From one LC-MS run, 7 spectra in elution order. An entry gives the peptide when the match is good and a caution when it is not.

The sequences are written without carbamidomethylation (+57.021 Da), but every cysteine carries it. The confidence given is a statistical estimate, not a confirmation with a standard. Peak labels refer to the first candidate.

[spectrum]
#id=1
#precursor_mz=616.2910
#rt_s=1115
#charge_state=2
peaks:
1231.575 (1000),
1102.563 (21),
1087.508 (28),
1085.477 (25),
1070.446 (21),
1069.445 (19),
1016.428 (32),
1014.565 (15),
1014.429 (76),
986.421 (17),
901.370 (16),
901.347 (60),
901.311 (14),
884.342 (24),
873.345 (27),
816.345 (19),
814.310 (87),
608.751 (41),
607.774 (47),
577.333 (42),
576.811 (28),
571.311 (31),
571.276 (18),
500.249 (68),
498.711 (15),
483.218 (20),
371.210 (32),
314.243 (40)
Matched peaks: 371.210 b3; 483.218 b4-NH3; 498.711 b8-H2O++; 500.249 b4; 571.276 b5; 607.774 precursor-NH3++; 814.310 b6; 901.347 b7; 1014.429 b8; 1085.477 b9; 1231.575 precursor
Assignment: RVDEAY(ph)SLAK 0.99

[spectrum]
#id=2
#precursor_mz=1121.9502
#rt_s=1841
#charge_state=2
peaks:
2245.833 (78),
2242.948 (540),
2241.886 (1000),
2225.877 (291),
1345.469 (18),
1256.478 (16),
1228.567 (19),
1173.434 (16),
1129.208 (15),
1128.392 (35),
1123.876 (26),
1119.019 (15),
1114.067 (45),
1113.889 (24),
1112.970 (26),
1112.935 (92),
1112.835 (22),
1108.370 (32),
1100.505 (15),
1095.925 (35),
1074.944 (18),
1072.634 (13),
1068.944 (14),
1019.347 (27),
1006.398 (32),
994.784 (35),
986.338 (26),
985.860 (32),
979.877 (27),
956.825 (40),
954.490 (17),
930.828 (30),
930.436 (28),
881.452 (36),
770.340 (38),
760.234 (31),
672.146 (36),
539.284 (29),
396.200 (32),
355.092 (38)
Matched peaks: 770.340 b6; 1112.935 precursor-H2O++; 1256.478 b9; 1345.469 y9
Assignment: QIYYSDKY(ph)DDEEFEYR 0.55

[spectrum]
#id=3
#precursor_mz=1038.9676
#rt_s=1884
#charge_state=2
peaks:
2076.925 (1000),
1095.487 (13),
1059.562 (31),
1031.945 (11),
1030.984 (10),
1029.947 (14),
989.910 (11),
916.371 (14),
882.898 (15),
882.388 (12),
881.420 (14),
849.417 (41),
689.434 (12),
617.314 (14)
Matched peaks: 849.417 y7; 1029.947 precursor-H2O++; 1059.562 y9; 2076.925 precursor
Assignment: LSDTTEY(ph)QPILSSYSHR 0.45; alternatively LS(ph)DTTEYQPILSSYSHR 0.05

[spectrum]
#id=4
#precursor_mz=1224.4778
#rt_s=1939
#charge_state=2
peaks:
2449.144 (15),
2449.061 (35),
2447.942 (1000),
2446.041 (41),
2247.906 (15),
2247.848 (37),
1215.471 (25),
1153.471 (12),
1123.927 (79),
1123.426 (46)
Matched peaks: 1123.426 y18++; 1123.927 y18++ M+1; 1153.471 y9; 1215.471 precursor-H2O++; 2447.942 precursor
Assignment: TTPQSEMGGYY(ph)CNVCDCVVK 0.25; alternatively TTPQSEMGGY(ph)YCNVCDCVVK 0.25; alternatively TTPQS(ph)EMGGYYCNVCDCVVK 0.10

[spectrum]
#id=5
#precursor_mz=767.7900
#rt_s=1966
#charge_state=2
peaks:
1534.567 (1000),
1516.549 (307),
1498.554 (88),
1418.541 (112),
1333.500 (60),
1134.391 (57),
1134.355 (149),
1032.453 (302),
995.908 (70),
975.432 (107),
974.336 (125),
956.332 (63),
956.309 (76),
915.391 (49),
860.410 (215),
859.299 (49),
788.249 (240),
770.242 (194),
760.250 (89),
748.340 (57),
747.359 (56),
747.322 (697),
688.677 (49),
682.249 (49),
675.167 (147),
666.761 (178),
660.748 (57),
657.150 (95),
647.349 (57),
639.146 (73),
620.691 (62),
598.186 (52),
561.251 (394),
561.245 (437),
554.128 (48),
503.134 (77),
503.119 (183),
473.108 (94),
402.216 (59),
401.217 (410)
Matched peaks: 401.217 y3; 473.108 int GY(ph)GD; 503.119 b4; 561.245 y4; 657.150 b6-H2O; 666.761 y10++; 675.167 b6; 747.322 y5; 760.250 a7; 770.242 b7-H2O; 788.249 b7; 860.410 y6; 956.309 b8-H2O; 974.336 b8; 975.432 y7; 1032.453 y8; 1134.355 b9; 1534.567 precursor
Assignment: DSGY(ph)GDIWCPER 0.99

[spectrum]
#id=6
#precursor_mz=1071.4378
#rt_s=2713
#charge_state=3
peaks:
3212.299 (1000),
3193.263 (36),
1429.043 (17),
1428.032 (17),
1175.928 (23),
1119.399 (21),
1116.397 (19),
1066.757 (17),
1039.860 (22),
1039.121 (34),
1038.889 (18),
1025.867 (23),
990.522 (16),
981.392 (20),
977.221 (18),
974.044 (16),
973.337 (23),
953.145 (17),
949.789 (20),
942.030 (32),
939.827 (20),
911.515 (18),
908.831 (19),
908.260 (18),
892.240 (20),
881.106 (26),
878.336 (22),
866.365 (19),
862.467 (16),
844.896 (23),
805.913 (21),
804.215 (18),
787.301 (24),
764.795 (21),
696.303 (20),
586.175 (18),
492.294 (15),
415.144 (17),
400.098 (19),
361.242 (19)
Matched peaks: 361.242 y3; 492.294 y4; 787.301 b12++; 862.467 y7; 990.522 y8; 1116.397 b8; 1175.928 b18++; 3212.299 precursor
Assignment: ERY(ph)EDSQQEEAQY(ph)GAMFQEQLMTLK 0.85

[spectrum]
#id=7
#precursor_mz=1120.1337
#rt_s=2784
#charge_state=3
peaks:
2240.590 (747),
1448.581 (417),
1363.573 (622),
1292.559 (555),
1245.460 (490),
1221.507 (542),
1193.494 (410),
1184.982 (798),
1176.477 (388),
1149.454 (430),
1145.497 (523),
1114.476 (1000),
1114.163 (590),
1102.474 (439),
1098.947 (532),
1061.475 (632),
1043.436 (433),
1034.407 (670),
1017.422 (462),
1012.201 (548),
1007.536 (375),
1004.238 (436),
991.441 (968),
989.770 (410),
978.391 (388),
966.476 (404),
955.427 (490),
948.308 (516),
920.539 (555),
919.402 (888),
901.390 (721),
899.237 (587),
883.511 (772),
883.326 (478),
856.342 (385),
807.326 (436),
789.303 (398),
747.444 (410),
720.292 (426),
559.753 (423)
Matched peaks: 901.390 b8-H2O; 919.402 b8; 1007.536 y10; 1034.407 y18++; 1061.475 b10; 1098.947 y19++; 1114.476 precursor-NH3+++; 1149.454 y20++; 1176.477 y21-NH3++; 1184.982 y21++
Assignment: FAGY(ph)VTSIAATELEDDDDDY(ph)SSSTSLLGQK 0.60

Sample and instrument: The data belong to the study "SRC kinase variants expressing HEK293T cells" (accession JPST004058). Taxon: Homo sapiens. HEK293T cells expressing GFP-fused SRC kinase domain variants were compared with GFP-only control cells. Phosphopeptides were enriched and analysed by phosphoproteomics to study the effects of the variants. Experimental condition: strain: HEK293T; material: cell lysate; extract: TiO2 phosphopeptide enrichment. Digestion was done with trypsin.